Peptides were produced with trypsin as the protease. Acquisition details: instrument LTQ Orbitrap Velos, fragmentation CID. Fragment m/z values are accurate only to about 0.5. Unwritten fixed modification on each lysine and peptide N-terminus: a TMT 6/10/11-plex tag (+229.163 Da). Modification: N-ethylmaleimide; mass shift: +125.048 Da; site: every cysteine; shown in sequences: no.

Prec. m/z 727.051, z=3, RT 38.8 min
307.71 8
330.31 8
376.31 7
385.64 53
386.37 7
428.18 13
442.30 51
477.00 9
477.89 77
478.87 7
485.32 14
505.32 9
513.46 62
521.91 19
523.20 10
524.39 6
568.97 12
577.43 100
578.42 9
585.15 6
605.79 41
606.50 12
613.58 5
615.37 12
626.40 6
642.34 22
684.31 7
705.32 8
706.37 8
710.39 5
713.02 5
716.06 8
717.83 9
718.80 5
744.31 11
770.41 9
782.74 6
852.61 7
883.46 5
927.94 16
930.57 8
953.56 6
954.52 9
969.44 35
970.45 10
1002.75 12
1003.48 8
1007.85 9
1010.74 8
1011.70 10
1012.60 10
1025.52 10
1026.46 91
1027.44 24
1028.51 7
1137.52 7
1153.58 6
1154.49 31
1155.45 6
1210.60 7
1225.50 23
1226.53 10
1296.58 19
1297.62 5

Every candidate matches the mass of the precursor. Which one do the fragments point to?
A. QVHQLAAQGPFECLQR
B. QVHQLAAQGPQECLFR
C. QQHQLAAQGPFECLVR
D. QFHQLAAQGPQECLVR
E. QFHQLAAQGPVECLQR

Selected: D, QFHQLAAQGPQECLVR. How many b and y ions does each candidate match? 1 for A, 1 for B, 9 for C, 29 for D and 23 for E.

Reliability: 0.99
Annotation: a1 at 330.31; b4 2+ at 385.64; b5 2+ at 442.30; b6 2+ at 477.89; y7 2+ at 485.32; b2 at 505.32; b7 2+ or y8 2+ at 513.46; b8 2+ at 577.43; b9 2+ at 605.79; y4 at 615.37; b3 at 642.34; y12 2+ at 705.32; y5 at 744.31; b4 at 770.41; b5 at 883.46; b14 2+ at 953.56; b6 at 954.52; y7 at 969.44; y7 isotope at 970.45; b15 2+ at 1003.48; b7 at 1025.52; y8 at 1026.46; y8 isotope at 1027.44; y9-NH3 at 1137.52; b8 at 1153.58; y9 at 1154.49; y9 isotope at 1155.45; b9 at 1210.60; y10 at 1225.50; y10 isotope at 1226.53; y11 at 1296.58; y11 isotope at 1297.62